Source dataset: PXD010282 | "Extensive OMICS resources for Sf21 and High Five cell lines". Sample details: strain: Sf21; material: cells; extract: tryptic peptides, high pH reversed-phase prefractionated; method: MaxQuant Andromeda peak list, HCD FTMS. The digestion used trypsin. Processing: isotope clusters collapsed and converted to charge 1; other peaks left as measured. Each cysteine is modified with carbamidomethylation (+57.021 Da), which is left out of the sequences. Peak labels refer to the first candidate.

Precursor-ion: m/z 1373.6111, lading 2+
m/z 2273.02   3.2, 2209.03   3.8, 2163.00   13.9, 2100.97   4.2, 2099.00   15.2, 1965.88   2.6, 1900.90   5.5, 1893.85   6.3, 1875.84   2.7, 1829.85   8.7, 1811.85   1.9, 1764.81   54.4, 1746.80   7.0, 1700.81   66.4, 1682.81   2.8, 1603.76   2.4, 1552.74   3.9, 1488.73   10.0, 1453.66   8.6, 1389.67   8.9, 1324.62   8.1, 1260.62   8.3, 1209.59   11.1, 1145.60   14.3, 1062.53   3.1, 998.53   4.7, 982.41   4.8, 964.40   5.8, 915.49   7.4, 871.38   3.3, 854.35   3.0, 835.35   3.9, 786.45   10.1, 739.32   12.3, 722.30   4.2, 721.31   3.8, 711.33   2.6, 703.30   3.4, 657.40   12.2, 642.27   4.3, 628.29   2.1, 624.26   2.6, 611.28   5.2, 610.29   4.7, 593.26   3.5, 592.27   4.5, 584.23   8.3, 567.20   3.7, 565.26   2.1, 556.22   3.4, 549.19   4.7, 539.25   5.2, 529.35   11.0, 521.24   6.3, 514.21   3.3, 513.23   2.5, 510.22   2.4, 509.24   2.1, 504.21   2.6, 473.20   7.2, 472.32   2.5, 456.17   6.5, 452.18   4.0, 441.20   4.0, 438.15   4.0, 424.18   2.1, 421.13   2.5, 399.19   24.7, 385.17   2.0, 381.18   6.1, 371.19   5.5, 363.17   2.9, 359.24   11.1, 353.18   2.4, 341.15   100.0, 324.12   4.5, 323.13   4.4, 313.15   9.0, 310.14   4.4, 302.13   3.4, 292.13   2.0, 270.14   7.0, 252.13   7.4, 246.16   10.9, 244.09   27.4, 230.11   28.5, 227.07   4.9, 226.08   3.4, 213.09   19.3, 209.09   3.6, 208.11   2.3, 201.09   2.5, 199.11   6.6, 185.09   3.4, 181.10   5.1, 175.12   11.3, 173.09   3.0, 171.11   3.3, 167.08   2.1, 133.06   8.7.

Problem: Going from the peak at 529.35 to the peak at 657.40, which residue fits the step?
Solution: The spacing comes out at 128.05. That corresponds to glutamine (Q), residue mass 128.06.

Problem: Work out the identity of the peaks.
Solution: y1 +R 175.12, y2 +A 246.16, y3 +L 359.24, y4 +L 472.32, y5 +G 529.35, y6 +Q 657.40, y7 +E 786.45, y8 +E 915.49, y9 +M(ox) 1062.53, y10 +F 1209.59, y11 +D 1324.62, y12 +E 1453.66, y13 +V 1552.74, y15 +PD 1764.81, y16 +E 1893.85, y19 +PTA 2163.00, b2 +DQ 244.09, b3 +P 341.15, b4 +D 456.17, b5 +Q 584.23, b9 982.41, y9-CH4SO 998.53, y10-CH4SO 1145.60, y11-CH4SO 1260.62, y12-CH4SO 1389.67, y13-CH4SO 1488.73, y14-CH4SO 1603.76, y15-CH4SO 1700.81, y15-H2O 1746.80, y16-CH4SO 1829.85, y16-H2O 1875.84, y17-CH4SO 1900.90, y19-CH4SO 2099.00, y20-H2O 2273.02, b2-H2O 226.08, b2-NH3 227.07, b3-H2O 323.13, b3-NH3 324.12, b5-NH3 567.20, b8-H2O 835.35, b9-H2O 964.40, a3 313.15, internal-GL 171.11, internal-TA 173.09, internal-PT-H2O 181.10, internal-PD-CO 185.09, internal-PT 199.11, internal-AE 201.09, internal-PD 213.09, internal-PTA-H2O 252.13, internal-PTA 270.14, internal-TAE 302.13, internal-PTAE 399.19, internal-EPDV 441.20, internal-PDQPT 539.25, internal-PDVED 556.22, internal-PDQPTA 610.29, internal-PDVEDF 703.30

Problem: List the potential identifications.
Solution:
1. DQPDQPTAEPDVEDFM(ox)EEQGLLAR	near certain

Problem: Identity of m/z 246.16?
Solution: m/z 246.16: y2, the last 2 residues (AR), charge 1+.

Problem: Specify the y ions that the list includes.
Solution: y1, y2, y3, y4, y5, y6, y7, y8, y9, y10, y11, y12, y13, y15, y16 and y19.